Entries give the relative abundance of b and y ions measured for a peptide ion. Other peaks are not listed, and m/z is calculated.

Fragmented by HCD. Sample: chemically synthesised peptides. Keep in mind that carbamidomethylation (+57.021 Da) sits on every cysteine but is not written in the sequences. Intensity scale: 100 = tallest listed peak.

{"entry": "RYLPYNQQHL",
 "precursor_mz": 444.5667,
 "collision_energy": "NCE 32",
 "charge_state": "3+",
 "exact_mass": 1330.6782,
 "mass_to_charge": [132.102, 269.161, 320.172, 397.219, 433.256, 525.278, 639.321, 693.372, 802.384],
 "rel": [8, 20, 17, 2, 100, 3, 10, 10, 2],
 "assignment": ["y1+", "y2+", "b2+", "y3+", "b3+", "y4+", "y5+", "b5+", "y6+"]}

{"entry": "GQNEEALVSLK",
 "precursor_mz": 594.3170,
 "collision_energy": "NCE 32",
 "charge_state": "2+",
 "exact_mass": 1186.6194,
 "mass_to_charge": [147.113, 186.087, 260.197, 300.130, 347.229, 429.173, 446.297, 501.777, 559.381, 630.419, 759.461, 841.405, 888.504, 1002.547],
 "rel": [20, 79, 13, 11, 77, 5, 41, 2, 30, 57, 61, 1, 35, 100],
 "assignment": ["y1+", "b2+", "y2+", "b3+", "y3+", "b4+", "y4+", "y9++", "y5+", "y6+", "y7+", "b8+", "y8+", "y9+"]}

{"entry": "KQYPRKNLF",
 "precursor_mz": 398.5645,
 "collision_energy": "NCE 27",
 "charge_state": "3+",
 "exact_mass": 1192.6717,
 "mass_to_charge": [166.086, 279.170, 387.735, 401.240, 420.224, 458.262, 469.266, 514.804, 533.296, 673.378, 774.462, 915.516, 937.525],
 "rel": [100, 7, 9, 4, 4, 16, 30, 41, 50, 2, 27, 2, 2],
 "assignment": ["y1+", "y2+", "y6++", "b6++", "b3+", "b7++", "y7++", "b8++", "y8++", "b5+", "y6+", "b7+", "y7+"]}

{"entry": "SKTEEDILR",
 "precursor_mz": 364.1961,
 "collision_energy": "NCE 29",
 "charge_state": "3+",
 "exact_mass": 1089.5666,
 "mass_to_charge": [175.119, 201.147, 216.134, 288.203, 317.182, 401.287, 446.225, 516.314, 575.267, 645.357, 690.294],
 "rel": [40, 2, 16, 100, 6, 35, 8, 36, 3, 5, 14],
 "assignment": ["y1+", "y3++", "b2+", "y2+", "b3+", "y3+", "b4+", "y4+", "b5+", "y5+", "b6+"]}

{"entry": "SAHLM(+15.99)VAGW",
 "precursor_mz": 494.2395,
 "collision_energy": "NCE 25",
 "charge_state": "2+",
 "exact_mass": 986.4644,
 "mass_to_charge": [205.097, 262.119, 278.631, 296.135, 328.165, 333.156, 363.684, 392.195, 409.219, 432.224, 556.255, 655.323, 726.360, 783.382],
 "rel": [65, 100, 2, 6, 4, 11, 5, 3, 9, 2, 24, 45, 91, 71],
 "assignment": ["y1+", "y2+", "b5++", "b3+", "b6++", "y3+", "b7++", "b8++", "b4+", "y4+", "b5+", "b6+", "b7+", "b8+"]}